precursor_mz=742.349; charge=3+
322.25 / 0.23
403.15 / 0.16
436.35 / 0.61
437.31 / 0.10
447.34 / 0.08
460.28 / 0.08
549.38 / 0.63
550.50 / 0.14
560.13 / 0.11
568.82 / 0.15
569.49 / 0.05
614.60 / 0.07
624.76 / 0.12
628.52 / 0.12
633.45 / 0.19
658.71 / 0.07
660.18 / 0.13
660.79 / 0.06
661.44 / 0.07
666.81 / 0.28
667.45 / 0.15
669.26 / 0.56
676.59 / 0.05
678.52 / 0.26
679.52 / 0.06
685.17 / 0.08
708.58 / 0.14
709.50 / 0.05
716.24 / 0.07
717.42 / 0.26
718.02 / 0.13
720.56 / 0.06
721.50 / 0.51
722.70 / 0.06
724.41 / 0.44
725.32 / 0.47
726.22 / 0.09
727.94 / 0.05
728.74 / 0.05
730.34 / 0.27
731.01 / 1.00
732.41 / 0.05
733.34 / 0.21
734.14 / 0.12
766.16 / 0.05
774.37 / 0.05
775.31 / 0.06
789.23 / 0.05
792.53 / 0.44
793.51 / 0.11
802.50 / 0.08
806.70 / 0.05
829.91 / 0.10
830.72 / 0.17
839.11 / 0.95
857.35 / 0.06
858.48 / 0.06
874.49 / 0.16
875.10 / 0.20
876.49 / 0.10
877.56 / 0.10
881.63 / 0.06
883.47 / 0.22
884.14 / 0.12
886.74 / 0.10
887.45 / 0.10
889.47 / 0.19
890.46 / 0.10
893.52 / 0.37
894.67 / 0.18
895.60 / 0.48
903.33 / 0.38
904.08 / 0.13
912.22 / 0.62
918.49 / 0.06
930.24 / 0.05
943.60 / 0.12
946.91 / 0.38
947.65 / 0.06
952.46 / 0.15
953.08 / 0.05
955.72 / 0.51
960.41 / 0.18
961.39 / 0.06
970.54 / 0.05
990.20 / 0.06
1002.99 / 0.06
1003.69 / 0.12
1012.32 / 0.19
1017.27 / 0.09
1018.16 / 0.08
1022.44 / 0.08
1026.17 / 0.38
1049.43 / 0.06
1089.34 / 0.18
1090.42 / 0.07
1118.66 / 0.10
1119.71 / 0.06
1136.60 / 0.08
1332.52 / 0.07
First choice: AMLSGPGQFAENETNEINFR
Confidence: very strong
Could also be: none
Matched intensity: 58%; Cleavages seen: 15 of 19; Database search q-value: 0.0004
Annotation:
mz,ion
839.11,b16(2+)
549.38,y4
912.22,y16(2+)
436.35,y3
669.26,y11(2+)
955.72,y17(2+)
895.60,b17(2+)
724.41,b8-H2O
792.53,y6
1026.17,b19(2+)
893.52,y7
666.81,b13(2+)
678.52,y5
717.42,b14(2+)
322.25,y2
883.47,y15(2+)
889.47,b9
633.45,y10(2+)
1012.32,y18(2+)
960.41,b10
894.67,y7 M+1
403.15,b4
874.49,y15-H2O(2+)
952.46,b18(2+)
568.82,y9(2+)
708.58,b14-H2O(2+)
550.50,y4 M+1
943.60,b18-H2O(2+)
793.51,y6 M+1
829.91,b16-H2O(2+)
876.49,y7-NH3
437.31,y3 M+1
890.46,b9 M+1
1017.27,b19-H2O(2+)
1022.44,y8
460.28,b5
447.34,y7(2+)
1136.60,y9
1332.52,b13
661.44,y5-NH3
961.39,b10 M+1
679.52,y5 M+1

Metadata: The specimen is from Magallana gigas. Experimental condition: material: gill mitochondria. Proteins were digested with trypsin. For these spectra the fragmentation method was CID. Fragment tolerance: 0.5 m/z.